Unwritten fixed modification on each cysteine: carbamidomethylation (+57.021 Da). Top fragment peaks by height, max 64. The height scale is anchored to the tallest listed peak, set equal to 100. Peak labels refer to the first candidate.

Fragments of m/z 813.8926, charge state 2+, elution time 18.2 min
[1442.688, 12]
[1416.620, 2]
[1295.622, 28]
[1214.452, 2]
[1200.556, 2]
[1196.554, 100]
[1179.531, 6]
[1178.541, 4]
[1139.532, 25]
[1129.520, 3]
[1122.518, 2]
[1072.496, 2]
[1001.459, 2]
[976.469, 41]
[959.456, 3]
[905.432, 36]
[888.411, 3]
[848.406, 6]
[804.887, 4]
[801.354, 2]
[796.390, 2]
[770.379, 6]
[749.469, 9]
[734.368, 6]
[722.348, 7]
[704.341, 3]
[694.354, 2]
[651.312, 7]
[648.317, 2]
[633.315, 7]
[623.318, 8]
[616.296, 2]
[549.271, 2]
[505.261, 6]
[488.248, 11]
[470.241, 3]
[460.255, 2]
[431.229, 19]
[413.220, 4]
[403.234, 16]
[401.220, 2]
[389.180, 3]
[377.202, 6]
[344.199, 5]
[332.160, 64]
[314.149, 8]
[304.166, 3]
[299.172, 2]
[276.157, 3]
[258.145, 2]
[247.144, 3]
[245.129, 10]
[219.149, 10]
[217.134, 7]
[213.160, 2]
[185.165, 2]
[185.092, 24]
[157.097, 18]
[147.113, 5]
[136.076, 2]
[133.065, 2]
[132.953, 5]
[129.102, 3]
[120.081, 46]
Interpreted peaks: 147.113 [y1 +K]; 276.157 [y2 +E]; 377.202 [y3 +T]; 505.261 [y4 +Q]; 633.315 [y5 +Q]; 734.368 [y6 +T]; 848.406 [y7 +N]; 905.432 [y8 +G]; 976.469 [y9 +A]; 1139.532 [y10 +Y]; 1196.554 [y11 +G]; 1295.622 [y12 +V]; 648.317 [y12²⁺]; 1442.688 [y13 +F]; 770.379 [y14²⁺ +P]; 185.092 [b2 +SP]; 332.160 [b3 +F]; 431.229 [b4 +V]; 488.248 [b5 +G]; 651.312 [b6 +Y]; 722.348 [b7 +A]; 1122.518 [b11]; 129.102 [y1-H2O]; 258.145 [y2-H2O]; 616.296 [y5-NH3]; 888.411 [y8-NH3]; 1178.541 [y11-H2O]; 1179.531 [y11-NH3]; 314.149 [b3-H2O]; 413.220 [b4-H2O]; 470.241 [b5-H2O]; 704.341 [b7-H2O]; 157.097 [a2]; 304.166 [a3]; 403.234 [a4]; 460.255 [a5]; 623.318 [a6]; 694.354 [a7]; 804.887 [prec-H2O²⁺]; 217.134 [int PF-CO]; 219.149 [int FV-CO]; 245.129 [int PF]; 247.144 [int FV]; 344.199 [int PFV]; 401.220 [int PFVG]; 120.081 [imm(F)]; 136.076 [imm(Y)]
Top candidate: SPFVGYAGNTQQTEK
Probability correct: 99%
Calculated mass: 1625.7686 Da
Mass error: +1.3 ppm
Share of listed intensity explained: 93%
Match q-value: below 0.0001
Neutral mass: 1625.771 Da

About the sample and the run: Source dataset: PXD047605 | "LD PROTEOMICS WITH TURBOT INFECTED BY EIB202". The sample material stems from Scophthalmus maximus. Turbot were injected intraperitoneally with PBS, live Edwardsiella piscicida EIB202, or inactivated EIB202 to test how immune stimulation changes the liver lipid droplet proteome. Liver lipid droplets were isolated 48 hours after injection and analysed by label-free quantitative proteomics. Sample conditions: material: liver lipid droplets; time: 48 hours post-injection; treatment: PBS injection (control). enzyme=trypsin. Spectra were acquired by HCD fragmentation; the instrument was Q Exactive HF.